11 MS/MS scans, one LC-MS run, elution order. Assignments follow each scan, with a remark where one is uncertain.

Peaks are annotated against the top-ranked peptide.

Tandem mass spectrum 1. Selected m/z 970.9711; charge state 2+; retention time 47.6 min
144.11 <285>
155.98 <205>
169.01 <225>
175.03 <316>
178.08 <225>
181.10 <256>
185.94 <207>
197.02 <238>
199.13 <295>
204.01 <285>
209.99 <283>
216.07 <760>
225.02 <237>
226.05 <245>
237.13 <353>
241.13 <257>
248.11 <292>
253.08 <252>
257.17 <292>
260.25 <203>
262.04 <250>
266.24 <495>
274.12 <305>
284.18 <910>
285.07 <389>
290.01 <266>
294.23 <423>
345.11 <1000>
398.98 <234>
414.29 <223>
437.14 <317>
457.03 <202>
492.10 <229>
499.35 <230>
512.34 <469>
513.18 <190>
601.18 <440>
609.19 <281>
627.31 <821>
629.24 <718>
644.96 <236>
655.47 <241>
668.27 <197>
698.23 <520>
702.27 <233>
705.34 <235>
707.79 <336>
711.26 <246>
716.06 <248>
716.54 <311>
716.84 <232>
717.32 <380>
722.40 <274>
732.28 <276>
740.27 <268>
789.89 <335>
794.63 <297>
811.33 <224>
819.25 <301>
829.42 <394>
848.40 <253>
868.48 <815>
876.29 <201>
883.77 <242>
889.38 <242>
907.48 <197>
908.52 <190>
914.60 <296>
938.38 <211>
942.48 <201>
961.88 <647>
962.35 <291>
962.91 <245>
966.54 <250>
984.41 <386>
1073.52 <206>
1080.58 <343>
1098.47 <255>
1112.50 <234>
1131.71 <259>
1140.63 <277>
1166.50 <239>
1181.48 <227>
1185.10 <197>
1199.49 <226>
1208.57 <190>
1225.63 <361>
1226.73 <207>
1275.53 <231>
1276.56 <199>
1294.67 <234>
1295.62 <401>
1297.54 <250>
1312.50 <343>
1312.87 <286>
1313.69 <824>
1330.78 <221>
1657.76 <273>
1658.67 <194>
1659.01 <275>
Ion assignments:
284.18: y2
512.34: y4
627.31: y5
740.27: y6
868.48: y7
1112.50: y9
1225.63: y10
1312.50: y11
216.07: b2
345.11: b3
629.24: b5
829.42: b7
1073.52: b9
1657.76: b14
266.24: y2-H2O
722.40: y6-H2O
1208.57: y10-NH3
1294.67: y11-H2O
199.13: b2-NH3
698.23: b6-H2O
811.33: b7-H2O
1297.54: b11-NH3
601.18: b10 2+ or a5
961.88: precursor-H2O 2+
513.18: y4 M+1
1226.73: y10 M+1
1658.67: b14 M+1
Assignment: SQEFHSLEDKLDLDHK
Confidence: 99%

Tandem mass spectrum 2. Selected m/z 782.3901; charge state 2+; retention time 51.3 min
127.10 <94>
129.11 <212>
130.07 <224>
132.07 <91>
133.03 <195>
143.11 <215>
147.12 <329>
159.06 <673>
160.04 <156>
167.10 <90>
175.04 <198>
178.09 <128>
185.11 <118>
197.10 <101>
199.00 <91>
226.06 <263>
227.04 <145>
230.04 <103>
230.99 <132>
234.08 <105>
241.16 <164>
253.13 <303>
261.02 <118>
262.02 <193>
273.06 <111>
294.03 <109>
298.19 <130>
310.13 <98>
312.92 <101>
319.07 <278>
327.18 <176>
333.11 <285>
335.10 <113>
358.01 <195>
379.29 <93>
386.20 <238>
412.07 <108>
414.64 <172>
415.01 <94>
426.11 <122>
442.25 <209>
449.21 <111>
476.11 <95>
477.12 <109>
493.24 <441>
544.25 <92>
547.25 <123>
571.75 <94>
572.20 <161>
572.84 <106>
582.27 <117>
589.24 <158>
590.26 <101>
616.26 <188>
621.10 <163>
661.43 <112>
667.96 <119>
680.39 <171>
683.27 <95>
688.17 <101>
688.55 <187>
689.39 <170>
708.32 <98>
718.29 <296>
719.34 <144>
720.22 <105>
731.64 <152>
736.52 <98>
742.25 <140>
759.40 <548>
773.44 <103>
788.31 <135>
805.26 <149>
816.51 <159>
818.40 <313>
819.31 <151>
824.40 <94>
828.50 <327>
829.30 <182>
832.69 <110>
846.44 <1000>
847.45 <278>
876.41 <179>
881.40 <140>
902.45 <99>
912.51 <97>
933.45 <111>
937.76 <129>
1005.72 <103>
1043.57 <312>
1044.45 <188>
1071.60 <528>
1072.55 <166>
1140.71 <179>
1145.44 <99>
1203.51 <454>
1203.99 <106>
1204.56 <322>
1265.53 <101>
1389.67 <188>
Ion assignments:
147.12: y1
333.11: y2
493.24: y3
718.29: y5
805.26: y6
876.41: y7
327.18: b2
442.25: b3
589.24: b4
759.40: b6
846.44: b7
1071.60: b9
129.11: y1-H2O
130.07: y1-NH3
788.31: y6-NH3
310.13: b2-NH3
572.20: b4-NH3
828.50: b7-H2O
143.11: a1
1043.57: a9
773.44: precursor-H2O 2+
159.06: imm W
719.34: y5 M+1
847.45: b7 M+1
1072.55: b9 M+1
Assignment: (cam)-LRDFVASPQC(cam)WK
Confidence: 70%
Alternatives: something unlisted (prob. 30%)

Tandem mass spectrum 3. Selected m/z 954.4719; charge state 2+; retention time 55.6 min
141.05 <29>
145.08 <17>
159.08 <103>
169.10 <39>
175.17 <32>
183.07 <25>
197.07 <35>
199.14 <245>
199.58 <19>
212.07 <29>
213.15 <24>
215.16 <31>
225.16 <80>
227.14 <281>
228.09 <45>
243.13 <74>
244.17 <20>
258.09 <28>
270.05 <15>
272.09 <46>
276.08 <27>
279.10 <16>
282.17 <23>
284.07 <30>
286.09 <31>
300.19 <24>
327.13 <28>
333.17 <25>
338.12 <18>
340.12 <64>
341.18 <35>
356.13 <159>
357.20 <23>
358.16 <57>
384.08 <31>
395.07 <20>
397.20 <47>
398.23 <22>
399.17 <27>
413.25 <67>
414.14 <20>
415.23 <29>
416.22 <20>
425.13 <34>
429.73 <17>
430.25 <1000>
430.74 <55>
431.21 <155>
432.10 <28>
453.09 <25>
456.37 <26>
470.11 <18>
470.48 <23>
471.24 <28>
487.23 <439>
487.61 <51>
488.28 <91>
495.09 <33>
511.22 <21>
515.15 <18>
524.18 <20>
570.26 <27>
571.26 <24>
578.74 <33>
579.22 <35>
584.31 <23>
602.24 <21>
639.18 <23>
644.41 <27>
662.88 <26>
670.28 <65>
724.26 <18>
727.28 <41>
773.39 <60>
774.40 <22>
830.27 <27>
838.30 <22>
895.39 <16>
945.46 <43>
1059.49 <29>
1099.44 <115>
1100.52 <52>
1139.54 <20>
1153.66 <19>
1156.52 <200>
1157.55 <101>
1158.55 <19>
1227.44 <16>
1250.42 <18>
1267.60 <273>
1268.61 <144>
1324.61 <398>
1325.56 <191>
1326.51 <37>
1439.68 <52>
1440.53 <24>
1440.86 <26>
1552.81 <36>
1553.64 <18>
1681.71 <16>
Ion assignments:
175.17: y1
276.08: y2
333.17: y3
430.25: y4
644.41: y6
773.39: y7
1059.49: y9
1156.52: y10
578.74: y10 2+
1324.61: y12
662.88: y12 2+
1439.68: y13
1552.81: y14
227.14: b2
356.13: b3
584.31: b5
258.09: y2-H2O
413.25: y4-NH3
1139.54: y10-NH3
199.14: a2
357.20: b3 M+1
414.14: y4-NH3 M+1
774.40: y7 M+1
1157.55: y10 M+1
1325.56: y12 M+1
1440.53: y13 M+1
1553.64: y14 M+1
Assignment: LLELDPAPND(cam)EVDPGTR
Confidence: 45%
Alternatives: LLELDPAPNDEVD(cam)PGTR (prob. 15%); LLELDPAPNDE(cam)VDPGTR (prob. 15%); something unlisted (prob. 25%)
The doubt is over which residue is modified.

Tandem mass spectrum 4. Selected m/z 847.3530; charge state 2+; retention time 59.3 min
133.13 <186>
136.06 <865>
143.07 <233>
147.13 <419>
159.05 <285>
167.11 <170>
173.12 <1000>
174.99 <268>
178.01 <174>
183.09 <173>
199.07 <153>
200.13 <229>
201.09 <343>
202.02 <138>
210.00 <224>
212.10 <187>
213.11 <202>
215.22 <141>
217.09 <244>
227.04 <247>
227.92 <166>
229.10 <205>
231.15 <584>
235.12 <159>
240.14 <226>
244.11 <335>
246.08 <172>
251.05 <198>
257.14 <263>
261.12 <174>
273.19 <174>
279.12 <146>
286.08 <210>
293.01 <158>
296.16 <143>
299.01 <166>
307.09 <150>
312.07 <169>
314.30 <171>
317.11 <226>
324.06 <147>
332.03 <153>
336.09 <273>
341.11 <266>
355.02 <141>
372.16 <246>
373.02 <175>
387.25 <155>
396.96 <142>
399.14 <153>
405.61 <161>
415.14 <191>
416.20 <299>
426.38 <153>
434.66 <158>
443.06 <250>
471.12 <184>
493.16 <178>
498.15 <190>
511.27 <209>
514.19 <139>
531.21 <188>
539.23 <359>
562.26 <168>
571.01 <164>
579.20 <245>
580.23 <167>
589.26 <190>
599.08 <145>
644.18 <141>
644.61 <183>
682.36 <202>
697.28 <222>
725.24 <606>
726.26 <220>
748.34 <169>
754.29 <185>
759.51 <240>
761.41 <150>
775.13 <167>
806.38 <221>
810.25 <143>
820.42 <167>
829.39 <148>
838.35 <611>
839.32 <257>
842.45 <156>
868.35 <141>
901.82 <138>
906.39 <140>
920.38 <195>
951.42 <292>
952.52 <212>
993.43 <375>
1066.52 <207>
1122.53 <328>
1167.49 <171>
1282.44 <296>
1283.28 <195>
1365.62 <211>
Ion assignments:
539.23: b5
725.24: b6
951.42: b8
1066.52: b9
1167.49: b10
1282.44: b11
820.42: b7-H2O
511.27: a5
697.28: a6
136.06: imm Y
159.05: imm W
726.26: b6 M+1
952.52: b8 M+1
1283.28: b11 M+1
Assignment: GNDDHWIIDTDYET
Confidence: 99%

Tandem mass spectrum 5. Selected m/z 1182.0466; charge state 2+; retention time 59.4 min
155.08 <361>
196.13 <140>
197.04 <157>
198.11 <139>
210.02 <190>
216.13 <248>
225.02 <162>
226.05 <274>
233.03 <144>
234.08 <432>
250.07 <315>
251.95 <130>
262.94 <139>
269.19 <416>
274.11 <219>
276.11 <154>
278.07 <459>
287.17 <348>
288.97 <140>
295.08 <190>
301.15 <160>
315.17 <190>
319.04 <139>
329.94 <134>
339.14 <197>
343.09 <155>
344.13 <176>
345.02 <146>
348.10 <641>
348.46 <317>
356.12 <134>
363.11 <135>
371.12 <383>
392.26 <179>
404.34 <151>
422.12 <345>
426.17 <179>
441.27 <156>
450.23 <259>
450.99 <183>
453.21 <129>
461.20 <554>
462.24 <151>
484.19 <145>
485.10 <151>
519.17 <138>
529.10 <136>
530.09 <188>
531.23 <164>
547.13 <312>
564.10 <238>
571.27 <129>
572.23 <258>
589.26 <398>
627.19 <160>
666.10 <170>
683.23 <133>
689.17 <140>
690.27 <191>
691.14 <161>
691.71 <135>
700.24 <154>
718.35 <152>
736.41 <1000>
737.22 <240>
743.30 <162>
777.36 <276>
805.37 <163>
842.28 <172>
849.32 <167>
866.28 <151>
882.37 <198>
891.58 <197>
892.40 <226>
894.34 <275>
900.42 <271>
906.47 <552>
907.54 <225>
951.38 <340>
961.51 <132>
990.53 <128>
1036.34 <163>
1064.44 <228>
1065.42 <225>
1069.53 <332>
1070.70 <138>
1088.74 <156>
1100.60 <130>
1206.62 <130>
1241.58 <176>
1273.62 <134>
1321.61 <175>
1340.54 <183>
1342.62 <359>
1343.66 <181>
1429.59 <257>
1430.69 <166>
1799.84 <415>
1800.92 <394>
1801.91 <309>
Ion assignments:
234.08: y2
348.10: y3
461.20: y4
589.26: y5
736.41: y6
849.32: y7
906.47: y8
1069.53: y9
1241.58: y10
1342.62: y11
1429.59: y12
1799.84: y16
900.42: y16 2+
287.17: b3
450.23: b4
564.10: b5
805.37: b8
216.13: y2-H2O
571.27: y5-H2O
572.23: y5-NH3
155.08: b2-H2O
547.13: b5-NH3
700.24: b7-H2O
690.27: a7
777.36: a8
718.35: b7 or y6-H2O
462.24: y4 M+1
737.22: y6 M+1
907.54: y8 M+1
1070.70: y9 M+1
1343.66: y11 M+1
1430.69: y12 M+1
1800.92: y16 M+1
Assignment: ATNYNPGSESTD(cam)YGIFQINSK
Confidence: 90%

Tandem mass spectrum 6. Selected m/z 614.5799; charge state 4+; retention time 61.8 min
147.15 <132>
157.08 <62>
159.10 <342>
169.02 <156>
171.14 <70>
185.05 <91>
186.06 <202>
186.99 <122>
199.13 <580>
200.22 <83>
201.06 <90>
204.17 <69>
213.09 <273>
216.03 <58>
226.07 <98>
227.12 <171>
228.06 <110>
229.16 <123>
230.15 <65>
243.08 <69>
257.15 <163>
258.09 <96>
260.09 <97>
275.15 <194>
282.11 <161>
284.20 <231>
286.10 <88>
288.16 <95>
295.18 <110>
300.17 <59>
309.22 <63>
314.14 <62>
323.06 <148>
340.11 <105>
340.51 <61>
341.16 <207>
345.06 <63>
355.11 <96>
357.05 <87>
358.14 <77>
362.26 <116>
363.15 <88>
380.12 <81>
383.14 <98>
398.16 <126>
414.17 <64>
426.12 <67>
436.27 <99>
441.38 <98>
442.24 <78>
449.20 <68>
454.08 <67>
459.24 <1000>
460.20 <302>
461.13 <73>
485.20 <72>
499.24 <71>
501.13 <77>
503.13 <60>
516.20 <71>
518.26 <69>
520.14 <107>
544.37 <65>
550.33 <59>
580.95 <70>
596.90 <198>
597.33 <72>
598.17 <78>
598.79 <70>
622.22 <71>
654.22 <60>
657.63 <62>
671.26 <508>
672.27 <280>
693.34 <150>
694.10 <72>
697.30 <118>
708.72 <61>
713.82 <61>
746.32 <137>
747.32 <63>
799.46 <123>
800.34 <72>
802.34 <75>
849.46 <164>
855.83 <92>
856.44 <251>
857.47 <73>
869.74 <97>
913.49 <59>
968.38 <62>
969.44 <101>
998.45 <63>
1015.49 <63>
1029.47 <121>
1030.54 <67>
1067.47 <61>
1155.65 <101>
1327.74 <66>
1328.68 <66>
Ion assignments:
147.15: y1
275.15: y2
362.26: y3
459.24: y4
671.26: y6
856.44: y7
969.44: y8
485.20: y8 2+
1155.65: y9
1327.74: y11
713.82: y12 2+
855.83: y15 2+
227.12: b2
341.16: b3
746.32: b6
1029.47: b9
257.15: y2-H2O
199.13: a2
159.10: imm W
460.20: y4 M+1
672.27: y6 M+1
747.32: b6 M+1
857.47: y7 M+1
1030.54: b9 M+1
1328.68: y11 M+1
Assignment: LLNNKYPDAVATWLK(cam)PDPSQK
Confidence: 70%
Alternatives: something unlisted (prob. 30%)

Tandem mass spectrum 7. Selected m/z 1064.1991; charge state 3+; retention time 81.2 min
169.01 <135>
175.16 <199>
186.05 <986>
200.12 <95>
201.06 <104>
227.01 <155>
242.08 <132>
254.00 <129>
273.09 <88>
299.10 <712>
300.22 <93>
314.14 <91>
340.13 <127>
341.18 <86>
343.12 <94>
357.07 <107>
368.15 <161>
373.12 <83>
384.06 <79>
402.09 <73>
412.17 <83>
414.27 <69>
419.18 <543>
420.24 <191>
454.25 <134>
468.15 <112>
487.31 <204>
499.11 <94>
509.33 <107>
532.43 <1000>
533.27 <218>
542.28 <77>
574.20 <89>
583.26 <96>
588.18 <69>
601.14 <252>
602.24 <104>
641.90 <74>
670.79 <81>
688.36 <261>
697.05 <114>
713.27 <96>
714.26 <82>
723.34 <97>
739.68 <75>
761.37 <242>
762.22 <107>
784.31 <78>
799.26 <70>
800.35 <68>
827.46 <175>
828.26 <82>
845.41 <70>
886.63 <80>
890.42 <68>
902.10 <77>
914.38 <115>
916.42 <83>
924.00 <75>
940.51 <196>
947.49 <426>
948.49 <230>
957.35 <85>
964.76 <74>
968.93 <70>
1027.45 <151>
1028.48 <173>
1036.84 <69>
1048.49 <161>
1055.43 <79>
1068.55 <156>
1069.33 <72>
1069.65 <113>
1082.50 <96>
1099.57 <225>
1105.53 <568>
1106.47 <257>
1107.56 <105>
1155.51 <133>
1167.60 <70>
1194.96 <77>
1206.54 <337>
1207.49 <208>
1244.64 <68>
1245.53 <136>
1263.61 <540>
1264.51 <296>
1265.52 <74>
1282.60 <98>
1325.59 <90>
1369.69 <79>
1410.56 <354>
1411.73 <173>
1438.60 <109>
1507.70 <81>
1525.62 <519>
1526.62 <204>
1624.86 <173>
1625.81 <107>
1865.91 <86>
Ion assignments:
175.16: y1
419.18: y3
532.43: y4
761.37: y7
890.42: y8
947.49: y9
1048.49: y10
1105.53: y11
1206.54: y12
1263.61: y13
1410.56: y14
1525.62: y15
1624.86: y16
1865.91: y18
186.05: b2
299.10: b3
412.17: b4
1099.57: b10
1325.59: b12
1245.53: y13-H2O
1507.70: y15-H2O
169.01: b2-NH3
1082.50: b10-NH3
420.24: y3 M+1
533.27: y4 M+1
762.22: y7 M+1
948.49: y9 M+1
1106.47: y11 M+1
1207.49: y12 M+1
1264.51: y13 M+1
1411.73: y14 M+1
1526.62: y15 M+1
1625.81: y16 M+1
Assignment: ANLLSPFGK(cam)NPELQVDFGTGTGEGGDIPFR
Confidence: 60%
Alternatives: something unlisted (prob. 40%)

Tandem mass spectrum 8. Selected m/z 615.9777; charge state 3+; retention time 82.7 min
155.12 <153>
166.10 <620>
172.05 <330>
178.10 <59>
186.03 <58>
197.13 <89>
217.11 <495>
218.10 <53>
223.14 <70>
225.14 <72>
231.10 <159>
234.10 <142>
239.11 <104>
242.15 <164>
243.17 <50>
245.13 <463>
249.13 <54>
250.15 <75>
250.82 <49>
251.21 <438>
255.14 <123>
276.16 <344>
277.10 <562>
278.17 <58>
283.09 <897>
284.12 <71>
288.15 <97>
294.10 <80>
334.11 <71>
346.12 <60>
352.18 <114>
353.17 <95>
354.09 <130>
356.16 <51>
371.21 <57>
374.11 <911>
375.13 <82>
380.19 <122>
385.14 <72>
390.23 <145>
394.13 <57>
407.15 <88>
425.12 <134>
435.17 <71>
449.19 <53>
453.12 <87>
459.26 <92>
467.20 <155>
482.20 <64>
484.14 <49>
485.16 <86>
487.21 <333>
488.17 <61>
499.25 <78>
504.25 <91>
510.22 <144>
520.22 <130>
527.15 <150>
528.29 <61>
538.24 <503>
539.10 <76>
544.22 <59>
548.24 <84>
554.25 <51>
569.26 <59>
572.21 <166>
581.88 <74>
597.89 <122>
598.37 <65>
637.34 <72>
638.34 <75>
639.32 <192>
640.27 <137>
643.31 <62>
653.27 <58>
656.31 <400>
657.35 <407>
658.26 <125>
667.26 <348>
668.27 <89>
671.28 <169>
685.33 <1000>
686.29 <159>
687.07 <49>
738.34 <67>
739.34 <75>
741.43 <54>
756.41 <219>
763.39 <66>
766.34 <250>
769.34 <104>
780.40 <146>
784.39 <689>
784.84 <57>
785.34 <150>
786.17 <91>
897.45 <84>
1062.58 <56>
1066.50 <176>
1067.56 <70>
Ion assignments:
166.10: y1
294.10: y2
407.15: y3
780.40: y6
1062.58: y9
251.21: b2
352.18: b3
467.20: b4
538.24: b5
685.33: b6
784.39: b7
1066.50: b10
656.31: b12 2+
276.16: y2-H2O
277.10: y2-NH3
390.23: y3-NH3
763.39: y6-NH3
449.19: b4-H2O
520.22: b5-H2O
766.34: b7-H2O
223.14: a2
510.22: a5
657.35: a6
756.41: a7
234.10: b4 2+ or b2-NH3
539.10: b5 M+1
686.29: b6 M+1
1067.56: b10 M+1
Assignment: LHTDAFVPGQPFELQF
Confidence: 99%

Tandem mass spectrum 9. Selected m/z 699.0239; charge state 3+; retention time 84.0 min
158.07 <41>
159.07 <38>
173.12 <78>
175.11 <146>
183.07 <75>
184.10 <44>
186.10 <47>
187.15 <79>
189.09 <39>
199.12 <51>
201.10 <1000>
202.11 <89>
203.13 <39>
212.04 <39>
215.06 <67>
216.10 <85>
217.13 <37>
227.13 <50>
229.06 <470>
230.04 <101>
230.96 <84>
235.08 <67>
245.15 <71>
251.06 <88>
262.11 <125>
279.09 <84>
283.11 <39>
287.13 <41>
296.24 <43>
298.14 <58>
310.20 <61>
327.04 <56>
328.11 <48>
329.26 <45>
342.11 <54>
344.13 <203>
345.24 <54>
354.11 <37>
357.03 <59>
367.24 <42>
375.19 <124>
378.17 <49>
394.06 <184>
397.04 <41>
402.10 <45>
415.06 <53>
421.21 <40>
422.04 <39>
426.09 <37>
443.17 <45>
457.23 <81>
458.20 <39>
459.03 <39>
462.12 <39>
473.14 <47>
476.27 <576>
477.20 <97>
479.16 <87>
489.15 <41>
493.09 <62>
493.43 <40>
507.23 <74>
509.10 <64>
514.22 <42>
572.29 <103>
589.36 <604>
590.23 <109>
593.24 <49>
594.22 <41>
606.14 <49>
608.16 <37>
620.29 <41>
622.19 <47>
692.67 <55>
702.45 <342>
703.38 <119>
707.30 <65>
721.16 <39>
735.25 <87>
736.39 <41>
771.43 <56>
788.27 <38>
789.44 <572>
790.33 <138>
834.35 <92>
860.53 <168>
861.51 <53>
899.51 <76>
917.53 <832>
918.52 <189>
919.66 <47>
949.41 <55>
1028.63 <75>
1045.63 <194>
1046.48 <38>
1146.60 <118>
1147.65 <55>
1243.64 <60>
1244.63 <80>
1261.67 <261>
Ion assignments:
175.11: y1
262.11: y2
375.19: y3
476.27: y4
589.36: y5
702.45: y6
789.44: y7
860.53: y8
1045.63: y10
1146.60: y11
1261.67: y12
229.06: b2
342.11: b3
457.23: b4
572.29: b5
735.25: b6
834.35: b7
949.41: b8
158.07: y1-NH3
245.15: y2-NH3
771.43: y7-H2O
1244.63: y12-NH3
201.10: a2
917.53: y9 or b17 2+
477.20: y4 M+1
590.23: y5 M+1
703.38: y6 M+1
736.39: b6 M+1
790.33: y7 M+1
861.51: y8 M+1
1046.48: y10 M+1
1147.65: y11 M+1
Assignment: DLLDDYVN(deam)TQGASLLTLSR
Confidence: 95%

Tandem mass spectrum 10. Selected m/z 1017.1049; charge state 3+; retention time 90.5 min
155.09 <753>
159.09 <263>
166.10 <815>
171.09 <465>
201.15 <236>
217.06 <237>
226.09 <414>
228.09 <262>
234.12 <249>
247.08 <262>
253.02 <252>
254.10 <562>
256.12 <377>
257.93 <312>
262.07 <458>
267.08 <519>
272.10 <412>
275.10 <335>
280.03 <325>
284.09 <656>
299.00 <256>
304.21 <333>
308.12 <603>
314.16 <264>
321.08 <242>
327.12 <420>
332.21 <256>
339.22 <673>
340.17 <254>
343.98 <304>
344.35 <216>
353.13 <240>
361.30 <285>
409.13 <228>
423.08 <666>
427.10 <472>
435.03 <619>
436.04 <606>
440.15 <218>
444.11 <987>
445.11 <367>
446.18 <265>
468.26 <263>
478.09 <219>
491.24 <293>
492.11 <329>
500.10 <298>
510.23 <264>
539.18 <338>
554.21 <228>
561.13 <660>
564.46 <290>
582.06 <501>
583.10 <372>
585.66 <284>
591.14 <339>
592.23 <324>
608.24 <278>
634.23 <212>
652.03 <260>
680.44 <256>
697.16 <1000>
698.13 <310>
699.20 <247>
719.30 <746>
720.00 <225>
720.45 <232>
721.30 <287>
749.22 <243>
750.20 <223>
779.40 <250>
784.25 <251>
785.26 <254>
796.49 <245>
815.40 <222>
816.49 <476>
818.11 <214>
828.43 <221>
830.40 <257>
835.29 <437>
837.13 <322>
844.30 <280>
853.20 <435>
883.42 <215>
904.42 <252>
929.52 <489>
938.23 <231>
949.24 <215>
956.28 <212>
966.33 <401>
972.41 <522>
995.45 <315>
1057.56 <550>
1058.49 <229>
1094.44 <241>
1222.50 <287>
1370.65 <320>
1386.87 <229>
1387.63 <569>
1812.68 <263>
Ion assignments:
166.10: y1
267.08: y2
427.10: y3
1094.44: y9
1222.50: y10
1812.68: y14
275.10: b2
435.03: b3
582.06: b4
697.16: b5
784.25: b6
409.13: y3-H2O
853.20: b7-H2O
966.33: b8-H2O
247.08: a2
956.28: a8 or y15 2+
159.09: imm W
698.13: b5 M+1
Assignment: (cam)-GC(cam)C(cam)FDSSIPGVPWC(cam)FKPLQEAEC(cam)TF
Confidence: 90%

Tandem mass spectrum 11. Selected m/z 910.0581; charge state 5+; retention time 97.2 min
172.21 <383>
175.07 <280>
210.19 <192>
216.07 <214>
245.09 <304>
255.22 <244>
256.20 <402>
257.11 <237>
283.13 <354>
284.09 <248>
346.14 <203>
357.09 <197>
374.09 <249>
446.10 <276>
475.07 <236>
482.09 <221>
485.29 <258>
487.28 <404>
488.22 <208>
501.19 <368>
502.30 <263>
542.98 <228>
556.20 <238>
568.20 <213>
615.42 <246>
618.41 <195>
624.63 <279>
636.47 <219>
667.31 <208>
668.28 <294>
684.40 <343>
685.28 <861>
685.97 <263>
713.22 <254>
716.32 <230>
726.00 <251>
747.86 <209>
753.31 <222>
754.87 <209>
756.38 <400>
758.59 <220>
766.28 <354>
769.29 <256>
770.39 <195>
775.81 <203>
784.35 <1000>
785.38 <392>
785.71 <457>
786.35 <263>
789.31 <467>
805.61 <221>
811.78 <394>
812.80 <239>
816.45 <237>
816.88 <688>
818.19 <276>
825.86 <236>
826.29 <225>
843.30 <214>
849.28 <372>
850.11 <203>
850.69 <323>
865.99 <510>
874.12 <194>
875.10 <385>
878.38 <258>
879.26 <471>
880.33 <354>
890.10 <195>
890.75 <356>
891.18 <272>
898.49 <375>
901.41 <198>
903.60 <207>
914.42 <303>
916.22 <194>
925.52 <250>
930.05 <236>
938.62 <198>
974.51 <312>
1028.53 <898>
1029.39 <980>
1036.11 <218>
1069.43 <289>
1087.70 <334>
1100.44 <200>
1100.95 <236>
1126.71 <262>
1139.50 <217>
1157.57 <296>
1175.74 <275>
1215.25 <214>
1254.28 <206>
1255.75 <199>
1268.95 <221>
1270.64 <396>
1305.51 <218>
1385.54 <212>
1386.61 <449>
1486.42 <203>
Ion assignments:
175.07: y1
818.19: y6
1028.53: y8
1270.64: y10
1385.54: y11
816.45: y13 2+
865.99: y14 2+
930.05: y15 2+
685.28: b6
784.35: b7
938.62: b9
1139.50: y9-NH3
667.31: b6-H2O
914.42: b16 2+ or y7-NH3
1254.28: y20 2+ or b22-H2O 2+
785.38: b7 M+1
Assignment: LHTDAFVPGQPFELQFLVLENEYQVFVN(deam)NKPIC(cam)QFAHR
Confidence: 50%
Alternatives: LHTDAFVPGQPFELQFLVLENEYQVFVNN(deam)KPIC(cam)QFAHR (prob. 25%); LHTDAFVPGQPFELQFLVLENEYQVFVNNKPIC(cam)Q(deam)FAHR (prob. 10%); something unlisted (prob. 15%)
The doubt is over which residue is modified.

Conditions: Proteins were digested with trypsin. Fragmentation mode: HCD. MS2 resolution: low (0.5 m/z tolerance).